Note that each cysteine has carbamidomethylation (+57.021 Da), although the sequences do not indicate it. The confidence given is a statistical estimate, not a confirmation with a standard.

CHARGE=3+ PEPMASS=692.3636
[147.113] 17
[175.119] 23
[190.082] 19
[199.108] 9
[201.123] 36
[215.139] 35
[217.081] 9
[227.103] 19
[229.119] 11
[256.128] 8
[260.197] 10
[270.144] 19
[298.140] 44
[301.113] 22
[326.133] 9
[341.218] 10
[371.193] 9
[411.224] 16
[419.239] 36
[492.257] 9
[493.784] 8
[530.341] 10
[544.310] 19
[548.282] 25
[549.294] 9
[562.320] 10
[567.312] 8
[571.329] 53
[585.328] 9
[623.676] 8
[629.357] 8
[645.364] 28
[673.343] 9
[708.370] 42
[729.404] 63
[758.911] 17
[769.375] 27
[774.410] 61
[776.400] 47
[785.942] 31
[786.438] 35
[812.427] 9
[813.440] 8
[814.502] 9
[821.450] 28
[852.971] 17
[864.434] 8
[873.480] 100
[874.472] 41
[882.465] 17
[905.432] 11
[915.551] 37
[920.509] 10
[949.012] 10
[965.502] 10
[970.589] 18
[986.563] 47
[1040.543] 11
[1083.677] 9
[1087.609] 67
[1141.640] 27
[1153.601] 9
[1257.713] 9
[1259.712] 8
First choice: (+42.01)-M(+15.99)SDILAEGITIVEDINKR - almost certain
Mods: acetylation on the N-terminus and oxidation on M1
Chemical formula: C88H151N23O32S
Calculated monoisotopic mass: 2074.0616 Da
Mass error: +3.5 ppm
Matched intensity: 37%
Bond coverage: 10 of 17
Precursor neutral mass: 2074.069 Da
Order taken from the database: M1-I4, A6-E7, G8-I9, I15-K17
What each peak is: 175.119 (y1) | 530.341 (y4) | 645.364 (y5) | 774.410 (y6) | 873.480 (y7) | 986.563 (y8) | 493.784 (y8 2+) | 1087.609 (y9) | 544.310 (y9 2+) | 1257.713 (y11) | 629.357 (y11 2+) | 729.404 (y13 2+) | 785.942 (y14 2+) | 371.193 (internal-LAEG) | 786.438 (y14 2+ isotope)

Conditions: Sample source (organism): Homo sapiens. Conditions of this sample: run type: fraction series; strain: MHCC97H; material: cells; health: hepatocellular carcinoma; method: Q Exactive, data-dependent LC-MS/MS; fraction: fraction 8. Fragment ions were generated by HCD.